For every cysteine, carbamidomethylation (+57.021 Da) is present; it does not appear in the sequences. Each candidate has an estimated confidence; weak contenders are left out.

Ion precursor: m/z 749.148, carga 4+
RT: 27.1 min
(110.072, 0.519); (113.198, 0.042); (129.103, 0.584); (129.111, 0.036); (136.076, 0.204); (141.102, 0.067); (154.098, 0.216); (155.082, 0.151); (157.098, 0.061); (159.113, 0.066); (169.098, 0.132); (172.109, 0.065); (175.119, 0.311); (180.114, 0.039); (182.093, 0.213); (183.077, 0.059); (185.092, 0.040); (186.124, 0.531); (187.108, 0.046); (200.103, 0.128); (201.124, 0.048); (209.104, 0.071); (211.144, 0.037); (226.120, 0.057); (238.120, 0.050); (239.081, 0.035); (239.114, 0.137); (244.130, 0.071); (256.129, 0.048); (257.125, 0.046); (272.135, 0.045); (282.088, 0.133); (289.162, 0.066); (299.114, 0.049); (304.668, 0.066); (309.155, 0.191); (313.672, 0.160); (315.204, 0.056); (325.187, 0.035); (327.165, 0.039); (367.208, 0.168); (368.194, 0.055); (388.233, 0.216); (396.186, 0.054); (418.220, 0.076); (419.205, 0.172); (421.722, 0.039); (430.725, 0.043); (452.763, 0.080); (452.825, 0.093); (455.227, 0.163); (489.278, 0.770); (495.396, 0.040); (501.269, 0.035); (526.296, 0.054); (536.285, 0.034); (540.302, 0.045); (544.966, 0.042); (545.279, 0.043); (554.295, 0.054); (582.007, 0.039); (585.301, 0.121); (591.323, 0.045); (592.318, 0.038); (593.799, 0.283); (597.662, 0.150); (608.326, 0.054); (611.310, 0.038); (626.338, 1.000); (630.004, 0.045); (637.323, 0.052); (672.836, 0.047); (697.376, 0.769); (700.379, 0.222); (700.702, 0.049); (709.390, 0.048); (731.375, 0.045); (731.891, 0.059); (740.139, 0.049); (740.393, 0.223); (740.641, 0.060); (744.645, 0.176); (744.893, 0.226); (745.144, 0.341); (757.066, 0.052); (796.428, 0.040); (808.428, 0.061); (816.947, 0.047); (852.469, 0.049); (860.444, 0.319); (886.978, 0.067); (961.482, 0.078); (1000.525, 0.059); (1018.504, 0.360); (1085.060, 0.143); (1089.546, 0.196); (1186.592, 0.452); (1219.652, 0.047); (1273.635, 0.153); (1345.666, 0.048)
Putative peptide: QAGKSVGVVTTTRVQHASPAGTYAHTVNR (very high, 99%)
Elemental formula: C127H209N43O41
Calculated monoisotopic mass: 2992.5591 Da
Intensity explained: 76%
Measured neutral mass: 2992.563 Da
Assigned peaks: imm H (110.072), int. VG-CO (129.103), imm Y (136.076), int. PA-CO (141.102), int. VG (157.098), int. SV-CO (159.113), int. PA (169.098), a2 (172.109), y1 (175.119), b2-H2O (182.093), b2-NH3 (183.077), int. SP (185.092), int. GK (186.124), int. SV (187.108), b2 (200.103), int. VT (201.124), int. HA (209.104), int. PAG (226.120), int. ASP-H2O (238.120), b3-H2O (239.114), int. SVG (244.130), int. ASP (256.129), b3 (257.125), y2-NH3 (272.135), y2 (289.162), y5-H2O²⁺ (304.668), y5²⁺ (313.672), int. KSV (315.204), int. ASPA (327.165), b4-H2O (367.208), b4-NH3 (368.194), y3 (388.233), y7-H2O²⁺ (421.722), y7²⁺ (430.725), b5-NH3 (455.227), y4 (489.278), y10²⁺ (545.279), b6-NH3 (554.295), y11²⁺ (593.799), y5-H2O (608.326), b7-NH3 (611.310), y5 (626.338), y12²⁺ (637.323), y13²⁺ (672.836), y6 (697.376), b8-H2O (709.390), precursor-H2O⁴⁺ (744.645), precursor-NH3⁴⁺ (744.893), precursor-NH3⁴⁺ isotope (745.144), y23³⁺ (808.428), b16-NH3²⁺ (816.947), b17-NH3²⁺ (852.469), y7 (860.444), y8 (961.482), y9 (1018.504), y10 (1089.546), y11 (1186.592), y12 (1273.635)

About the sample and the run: Species: Homo sapiens. The digestion used trypsin. The technique used to fragment the peptides was HCD.